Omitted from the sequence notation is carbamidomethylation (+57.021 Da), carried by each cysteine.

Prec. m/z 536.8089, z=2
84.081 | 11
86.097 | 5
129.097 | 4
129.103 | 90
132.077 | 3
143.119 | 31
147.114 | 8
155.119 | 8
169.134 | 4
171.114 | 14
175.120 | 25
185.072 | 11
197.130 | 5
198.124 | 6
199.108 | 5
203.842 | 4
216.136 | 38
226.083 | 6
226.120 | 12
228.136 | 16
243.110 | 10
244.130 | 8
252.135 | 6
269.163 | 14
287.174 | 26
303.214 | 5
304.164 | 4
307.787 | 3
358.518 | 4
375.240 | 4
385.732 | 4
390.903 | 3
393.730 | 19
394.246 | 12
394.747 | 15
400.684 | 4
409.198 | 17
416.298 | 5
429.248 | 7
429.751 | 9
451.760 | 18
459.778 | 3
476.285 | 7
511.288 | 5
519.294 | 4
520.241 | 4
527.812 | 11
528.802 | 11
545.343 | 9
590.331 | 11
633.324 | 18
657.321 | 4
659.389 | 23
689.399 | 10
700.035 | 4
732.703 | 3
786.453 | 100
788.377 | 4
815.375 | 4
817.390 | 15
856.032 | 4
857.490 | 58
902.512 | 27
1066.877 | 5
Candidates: {"SKAPVNTVTR": 0.99}
Formula: C45H81N15O15
Monoisotopic mass: 1071.6037 Da
Intensity explained: 43%
Cleavages seen: 7 of 9
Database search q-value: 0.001
Precursor neutral mass: 1071.603 Da
Matched peaks: {"imm K-NH3": 84.08, "internal PV-CO": 169.13, "y1": 175.12, "internal PV": 197.13, "b2-H2O": 198.12, "b2-NH3": 199.11, "b2": 216.14, "b3-H2O": 269.16, "b3": 287.17, "y3": 375.24, "y7(2+)": 393.73, "y8(2+)": 429.25, "y4": 476.29, "internal PVNTV": 511.29, "p-H2O(2+)": 527.81, "y5": 590.33, "y6": 689.40, "y7": 786.45, "y8": 857.49}
Probable second peptide in the scan: GIDKNEIKR, 2+, precursor 536.81. Ions: b2 171.11, y2 303.21, y3 416.30, y4 545.34, b6 657.32, y5 659.39, y7 902.51

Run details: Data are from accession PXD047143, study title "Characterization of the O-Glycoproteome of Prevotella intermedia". Species sampled: Prevotella intermedia ATCC 25611 = DSM 20706. Conditions of this sample: strain: ATCC 25611. Proteolysis: trypsin. Spectrometer: Orbitrap Fusion Lumos.